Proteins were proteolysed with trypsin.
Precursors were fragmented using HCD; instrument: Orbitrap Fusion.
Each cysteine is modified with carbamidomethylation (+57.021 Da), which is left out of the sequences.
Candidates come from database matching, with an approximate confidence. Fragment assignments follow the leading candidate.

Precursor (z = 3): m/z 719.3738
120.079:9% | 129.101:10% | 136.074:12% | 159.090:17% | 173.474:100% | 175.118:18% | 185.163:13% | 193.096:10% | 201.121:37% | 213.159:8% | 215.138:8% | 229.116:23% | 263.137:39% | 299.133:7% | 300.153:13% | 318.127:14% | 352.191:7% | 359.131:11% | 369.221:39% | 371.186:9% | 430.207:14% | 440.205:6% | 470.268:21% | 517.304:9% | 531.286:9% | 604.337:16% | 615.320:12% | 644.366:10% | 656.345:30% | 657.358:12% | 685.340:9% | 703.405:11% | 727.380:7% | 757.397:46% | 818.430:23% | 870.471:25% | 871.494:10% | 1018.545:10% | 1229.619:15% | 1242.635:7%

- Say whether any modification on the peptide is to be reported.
  No, none.

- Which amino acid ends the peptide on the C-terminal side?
  That is arginine (R).

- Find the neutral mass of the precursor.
  Take the m/z, subtract 1.00728, multiply what remains by 3, and you get 2155.100 Da.

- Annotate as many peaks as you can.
  175.118 y_1 +R, 369.221 y_3 +PP, 470.268 y_4 +T, 656.345 y_5 +W, 757.397 y_6 +T, 870.471 y_7 +L, 1242.635 y_11, 229.116 b_2 +DL, 300.153 b_3 +A, 371.186 b_4 +A, 685.340 b_7 +SNI, 352.191 y_3-NH3, 440.205 b_5-H2O, 201.121 a_2, 185.163 VL-CO internal, 213.159 VL internal, 215.138 LT internal, 159.090 imm(W)

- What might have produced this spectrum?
  * DLAASNIQTDSAVLTWTPPR | secure, 99%

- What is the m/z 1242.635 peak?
  The ion observed at m/z 1242.635 is y_11. It represents the last 11 residues (DSAVLTWTPPR), charge 1+.